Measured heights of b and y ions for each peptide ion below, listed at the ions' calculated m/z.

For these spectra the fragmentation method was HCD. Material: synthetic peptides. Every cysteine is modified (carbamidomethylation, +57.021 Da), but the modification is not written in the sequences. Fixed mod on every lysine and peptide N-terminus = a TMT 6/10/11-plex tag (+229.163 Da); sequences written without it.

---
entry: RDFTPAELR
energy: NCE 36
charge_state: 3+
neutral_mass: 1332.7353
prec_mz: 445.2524
mz: [175.119, 193.639, 251.153, 288.203, 293.171, 324.687, 343.695, 375.211, 386.271, 417.246, 423.737, 459.256, 488.283, 501.298, 523.777, 580.319, 585.336, 648.367, 686.383, 749.414, 833.452, 917.504, 948.479, 1046.547]
intensity: [56, 11, 77, 100, 26, 8, 5, 18, 3, 15, 8, 39, 40, 6, 61, 6, 90, 3, 7, 4, 11, 4, 4, 4]
annotation: ["y1", "b1²⁺", "b2²⁺", "y2", "y5²⁺", "b3²⁺", "y6²⁺", "b4²⁺", "b1", "y3", "b5²⁺", "b6²⁺", "y4", "b2", "b7²⁺", "b8²⁺", "y5", "b3", "y6", "b4", "y7", "b6", "y8", "b7"]

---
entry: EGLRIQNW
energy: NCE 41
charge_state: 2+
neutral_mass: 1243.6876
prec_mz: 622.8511
mz: [205.097, 319.140, 343.213, 359.213, 399.755, 416.234, 447.199, 463.785, 520.806, 529.318, 685.419, 716.384, 798.503, 829.468, 886.489, 926.562, 1040.605]
intensity: [31, 11, 51, 46, 6, 66, 3, 31, 14, 100, 9, 9, 14, 14, 83, 6, 9]
annotation: ["y1", "y2", "b4²⁺", "b1", "b5²⁺", "b2", "y3", "b6²⁺", "b7²⁺", "b3", "b4", "y5", "b5", "y6", "y7", "b6", "b7"]

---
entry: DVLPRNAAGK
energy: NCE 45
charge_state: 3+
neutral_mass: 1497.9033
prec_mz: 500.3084
mz: [345.197, 376.276, 405.755, 433.297, 444.266, 471.788, 504.334, 557.350, 575.371, 577.864, 689.414]
intensity: [70, 16, 16, 49, 97, 16, 39, 100, 23, 35, 17]
annotation: ["b1", "y1", "b5²⁺", "y2", "b2", "y7²⁺", "y3", "b3", "y4", "y9²⁺", "y5"]

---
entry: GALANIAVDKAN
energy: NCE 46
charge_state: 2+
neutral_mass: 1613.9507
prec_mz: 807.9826
mz: [287.192, 358.229, 471.313, 542.350, 561.356, 656.393, 676.383, 769.477, 775.451, 840.514, 846.488, 939.582, 1054.609]
intensity: [37, 80, 66, 53, 16, 100, 7, 31, 6, 28, 8, 5, 11]
annotation: ["b1", "b2", "b3", "b4", "y3", "b5", "y4", "b6", "y5", "b7", "y6", "b8", "b9"]